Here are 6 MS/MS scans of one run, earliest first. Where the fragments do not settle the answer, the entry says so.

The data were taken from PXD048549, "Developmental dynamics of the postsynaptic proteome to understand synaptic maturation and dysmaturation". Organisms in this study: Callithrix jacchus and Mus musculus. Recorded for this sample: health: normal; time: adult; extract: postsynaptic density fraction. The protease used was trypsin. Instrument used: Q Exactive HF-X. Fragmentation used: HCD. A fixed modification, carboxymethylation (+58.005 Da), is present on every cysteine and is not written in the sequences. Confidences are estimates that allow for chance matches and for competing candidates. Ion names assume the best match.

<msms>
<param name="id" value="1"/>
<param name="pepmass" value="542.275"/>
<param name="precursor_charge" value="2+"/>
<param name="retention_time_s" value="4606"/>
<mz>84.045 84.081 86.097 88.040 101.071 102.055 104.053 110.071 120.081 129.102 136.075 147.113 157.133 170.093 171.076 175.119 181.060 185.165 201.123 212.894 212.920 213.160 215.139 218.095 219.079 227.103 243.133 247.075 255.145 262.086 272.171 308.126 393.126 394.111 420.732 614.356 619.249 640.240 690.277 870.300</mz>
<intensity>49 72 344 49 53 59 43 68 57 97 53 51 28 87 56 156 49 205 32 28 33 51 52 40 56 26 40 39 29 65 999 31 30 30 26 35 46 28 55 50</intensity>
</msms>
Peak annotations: 84.05 = Imm-E-18; 86.10 = Imm-L/I; 102.06 = Imm-E; 175.12 = y(1); 420.73 = y(8)^2; 614.36 = y(6)
ID: GGEPEGALPTR (0.85)

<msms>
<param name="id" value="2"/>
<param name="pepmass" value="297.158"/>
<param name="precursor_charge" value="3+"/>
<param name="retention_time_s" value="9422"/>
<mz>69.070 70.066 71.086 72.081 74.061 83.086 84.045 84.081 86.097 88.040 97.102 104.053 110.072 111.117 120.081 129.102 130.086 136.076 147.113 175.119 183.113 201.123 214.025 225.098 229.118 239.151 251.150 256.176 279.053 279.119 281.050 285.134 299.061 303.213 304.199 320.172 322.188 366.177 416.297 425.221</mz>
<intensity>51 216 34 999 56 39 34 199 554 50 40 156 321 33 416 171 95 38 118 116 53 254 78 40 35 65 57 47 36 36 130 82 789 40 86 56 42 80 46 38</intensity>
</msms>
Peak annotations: 72.08 = Imm-V; 74.06 = y(1)^2; 84.08 = Imm-K-17; 86.10 = Imm-L/I; 88.04 = Imm-D; 104.05 = Imm-M; 110.07 = Imm-H; 120.08 = Imm-F; 129.10 = y(1)-18; 130.09 = y(1)-17; 147.11 = y(1); 201.12 = internal-DL-28; 229.12 = internal-DL; 251.15 = internal-LH; 279.12 = internal-FM; 285.13 = internal-HF; 366.18 = internal-DLH; 425.22 = y(3)
ID: VDLHFMK (0.35)

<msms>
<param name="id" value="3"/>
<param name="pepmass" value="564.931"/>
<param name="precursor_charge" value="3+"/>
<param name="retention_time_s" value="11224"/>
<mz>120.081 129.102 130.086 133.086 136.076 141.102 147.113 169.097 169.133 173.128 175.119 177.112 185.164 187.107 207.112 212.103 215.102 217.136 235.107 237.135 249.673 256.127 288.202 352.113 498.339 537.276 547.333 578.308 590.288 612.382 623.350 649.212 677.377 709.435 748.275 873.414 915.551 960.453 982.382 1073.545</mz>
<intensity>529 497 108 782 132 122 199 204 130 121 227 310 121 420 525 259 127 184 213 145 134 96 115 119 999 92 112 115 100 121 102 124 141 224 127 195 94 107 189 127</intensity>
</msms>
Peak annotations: 129.10 = y(1)-18; 130.09 = y(1)-17; 147.11 = y(1); 187.11 = a(2); 215.10 = b(2); 537.28 = y(10)^2; 1073.55 = y(10)
ID: DVMICPDASLEDAKK (0.60)

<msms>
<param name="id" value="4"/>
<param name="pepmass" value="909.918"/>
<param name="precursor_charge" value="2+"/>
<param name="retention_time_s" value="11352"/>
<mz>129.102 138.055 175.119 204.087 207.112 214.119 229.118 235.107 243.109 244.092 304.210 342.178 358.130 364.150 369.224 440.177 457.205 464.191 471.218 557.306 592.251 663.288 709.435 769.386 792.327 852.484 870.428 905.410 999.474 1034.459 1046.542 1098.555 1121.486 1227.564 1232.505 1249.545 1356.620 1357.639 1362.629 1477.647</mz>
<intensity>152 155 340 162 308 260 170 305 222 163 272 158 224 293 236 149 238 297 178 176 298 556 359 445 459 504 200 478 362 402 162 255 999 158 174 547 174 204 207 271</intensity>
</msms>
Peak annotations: 175.12 = y(1); 214.12 = b(2); 229.12 = internal-DL; 243.11 = internal-NQ; 244.09 = internal-QD; 342.18 = b(3); 440.18 = b(4)-17; 457.21 = b(4); 464.19 = y(3); 471.22 = internal-NQDL; 592.25 = y(4); 663.29 = y(5); 792.33 = y(6); 905.41 = y(7); 1034.46 = y(8); 1121.49 = y(9); 1227.56 = b(11); 1232.51 = y(10)-17; 1249.55 = y(10); 1362.63 = y(11); 1477.65 = y(12)
ID: VNQDLQSELEAQCQR (0.99)

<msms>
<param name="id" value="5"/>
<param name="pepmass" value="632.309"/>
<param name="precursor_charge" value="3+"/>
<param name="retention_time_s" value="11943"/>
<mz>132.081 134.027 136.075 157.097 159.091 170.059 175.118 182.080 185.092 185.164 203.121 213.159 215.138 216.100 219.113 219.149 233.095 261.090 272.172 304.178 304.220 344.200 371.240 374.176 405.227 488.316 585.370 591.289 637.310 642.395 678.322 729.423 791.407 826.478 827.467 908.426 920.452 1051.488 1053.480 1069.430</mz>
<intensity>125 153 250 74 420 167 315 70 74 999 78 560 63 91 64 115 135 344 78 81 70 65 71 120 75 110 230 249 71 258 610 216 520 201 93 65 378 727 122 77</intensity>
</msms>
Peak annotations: 159.09 = Imm-W; 175.12 = y(1); 405.23 = y(8)-17^2; 488.32 = y(4); 585.37 = y(5); 637.31 = b(5); 642.40 = y(6); 729.42 = y(7); 826.48 = y(8); 908.43 = b(8); 1069.43 = b(9)
ID: WEALHAAECPSGPSLIR (0.99)
Probable co-eluting peptide: LVMELSGEMVR (2+, m/z 632.33): 213.16 = b(2); 344.20 = b(3); 591.29 = y(5); 678.32 = y(6); 791.41 = y(7); 920.45 = y(8); 1051.49 = y(9)

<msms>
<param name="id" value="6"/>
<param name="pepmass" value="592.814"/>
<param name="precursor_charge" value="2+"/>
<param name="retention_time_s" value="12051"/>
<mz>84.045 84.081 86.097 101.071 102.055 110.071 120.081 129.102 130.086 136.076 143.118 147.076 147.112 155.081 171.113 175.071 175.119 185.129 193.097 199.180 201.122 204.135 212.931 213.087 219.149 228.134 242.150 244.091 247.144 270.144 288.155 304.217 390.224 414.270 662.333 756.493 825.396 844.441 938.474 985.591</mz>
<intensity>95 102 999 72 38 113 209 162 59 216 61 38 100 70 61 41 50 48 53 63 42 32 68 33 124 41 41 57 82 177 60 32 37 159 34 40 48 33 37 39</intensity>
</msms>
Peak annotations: 84.05 = Imm-E-18; 84.08 = Imm-K-17; 86.10 = Imm-L/I; 102.06 = Imm-E; 120.08 = Imm-F; 129.10 = y(1)-18; 130.09 = y(1)-17; 136.08 = Imm-Y; 147.11 = y(1); 204.14 = y(2); 219.15 = a(2); 247.14 = b(2); 662.33 = y(6); 825.40 = y(7); 938.47 = y(8)
ID: VFLYDITEGK (0.99)